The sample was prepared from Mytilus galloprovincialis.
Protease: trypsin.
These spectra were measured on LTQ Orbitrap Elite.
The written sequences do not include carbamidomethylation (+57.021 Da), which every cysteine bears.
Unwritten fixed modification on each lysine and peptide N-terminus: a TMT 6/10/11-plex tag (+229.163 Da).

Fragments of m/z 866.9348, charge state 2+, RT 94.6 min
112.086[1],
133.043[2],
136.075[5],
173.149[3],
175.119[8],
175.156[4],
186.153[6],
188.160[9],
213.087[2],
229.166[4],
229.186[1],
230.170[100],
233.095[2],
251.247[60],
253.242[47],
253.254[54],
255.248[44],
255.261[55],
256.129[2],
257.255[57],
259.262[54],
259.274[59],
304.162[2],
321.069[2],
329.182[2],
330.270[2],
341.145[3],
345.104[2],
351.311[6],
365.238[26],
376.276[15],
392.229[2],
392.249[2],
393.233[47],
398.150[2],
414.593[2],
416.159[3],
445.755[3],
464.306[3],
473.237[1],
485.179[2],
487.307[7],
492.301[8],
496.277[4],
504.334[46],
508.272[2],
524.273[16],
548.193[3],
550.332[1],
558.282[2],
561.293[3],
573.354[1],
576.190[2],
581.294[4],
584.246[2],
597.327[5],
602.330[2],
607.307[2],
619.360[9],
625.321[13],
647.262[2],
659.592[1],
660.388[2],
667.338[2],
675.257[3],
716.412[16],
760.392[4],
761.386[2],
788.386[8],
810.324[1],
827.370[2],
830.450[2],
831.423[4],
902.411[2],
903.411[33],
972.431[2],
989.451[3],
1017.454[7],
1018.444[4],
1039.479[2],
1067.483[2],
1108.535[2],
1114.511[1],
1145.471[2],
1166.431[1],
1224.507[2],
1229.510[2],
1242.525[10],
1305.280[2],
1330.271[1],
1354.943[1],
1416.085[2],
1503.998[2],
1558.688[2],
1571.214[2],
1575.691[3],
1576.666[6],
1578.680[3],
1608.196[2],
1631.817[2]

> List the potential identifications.
#1 YMTYDNPN[Deamidated]QK	0.99

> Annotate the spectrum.
376.28 → y1
504.33 → y2
619.36 → y3
716.41 → y4
830.45 → y5
1108.54 → y7
393.23 → b1
524.27 → b2
625.32 → b3
788.39 → b4
903.41 → b5
1017.45 → b6
1114.51 → b7
487.31 → y2-NH3
602.33 → y3-NH3
607.31 → b3-H2O
365.24 → a1
496.28 → a2
597.33 → a3
760.39 → a4
341.15 → PN[Deamidated]Q internal
136.08 → immonium Y
230.17 → tag ion

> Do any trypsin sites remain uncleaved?
Missed cleavages: none.

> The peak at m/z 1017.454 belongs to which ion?
Peak m/z 1017.454 -> b6: the first 6 residues (YMTYDN), charge 1+.

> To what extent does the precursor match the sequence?
That is an error of +0.4 ppm, since the calculated m/z is 866.9345.

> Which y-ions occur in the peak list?
y1, y2, y3, y4, y5 and y7.